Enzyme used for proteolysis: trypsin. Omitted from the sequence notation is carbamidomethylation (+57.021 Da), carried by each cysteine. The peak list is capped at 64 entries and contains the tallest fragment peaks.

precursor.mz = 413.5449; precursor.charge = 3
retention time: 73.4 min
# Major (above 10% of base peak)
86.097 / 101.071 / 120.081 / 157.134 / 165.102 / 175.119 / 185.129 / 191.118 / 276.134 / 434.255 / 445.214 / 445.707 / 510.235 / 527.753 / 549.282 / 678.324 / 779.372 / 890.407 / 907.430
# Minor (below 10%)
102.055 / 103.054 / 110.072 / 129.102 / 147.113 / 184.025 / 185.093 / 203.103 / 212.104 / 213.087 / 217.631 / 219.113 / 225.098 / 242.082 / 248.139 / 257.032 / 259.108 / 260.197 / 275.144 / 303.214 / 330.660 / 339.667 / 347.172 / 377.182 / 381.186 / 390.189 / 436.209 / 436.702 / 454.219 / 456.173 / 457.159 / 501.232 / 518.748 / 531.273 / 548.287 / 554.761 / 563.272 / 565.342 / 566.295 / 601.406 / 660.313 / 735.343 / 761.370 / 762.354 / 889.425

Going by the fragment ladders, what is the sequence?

Precursor m/z 413.5449 at 3+ works out to 1237.613 Da neutral mass.

y-ion ladder, read starting at the C-terminus, from H2O plus a proton (19.018):
y1 175.119: +156.101 = R
y2 303.214: +128.095 = K
y3 434.255: +131.041 = M
y4 549.282: +115.027 = D
y5 678.324: +129.042 = E
y6 779.372: +101.048 = T
y7 907.430: +128.058 = Q
Interval from the last y ion to the full peptide (MH+): 331.19 = unidentified residues

What the steps support is [331.19 Da]QTEDMKR; they leave the rest open.

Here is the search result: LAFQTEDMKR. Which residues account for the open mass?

The gap of 331.19 is LAF, calculated 331.190.
Total: 1237.613 Da calculated, 1237.613 Da from the precursor.

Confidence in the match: firm
Explained peaks:
ion	m/z
immonium L/I	86.097
immonium F	120.081
y6	779.372
a2	157.134
y7-NH3^2	445.707
internal AF-CO	191.118
y7-H2O^2	445.214
y5	678.324
b2	185.129
internal FQ	276.134
y1	175.119
y4	549.282
y3	434.255
y7	907.430
immonium Q	101.071
y7-NH3	890.407
y8^2	527.753
y9^2	563.272
internal AF	219.113
y6^2	390.189
y7^2	454.219
y3^2	217.631
y2	303.214
y8-H2O^2	518.748
y7-H2O	889.425
y6-H2O^2	381.186
immonium E	102.055
internal AFQ	347.172
y5-H2O	660.313
y5-H2O^2	330.660
y9-NH3^2	554.761
internal FQT	377.182
y5^2	339.667
internal FQ-CO	248.139
y4^2	275.144
y4-H2O	531.273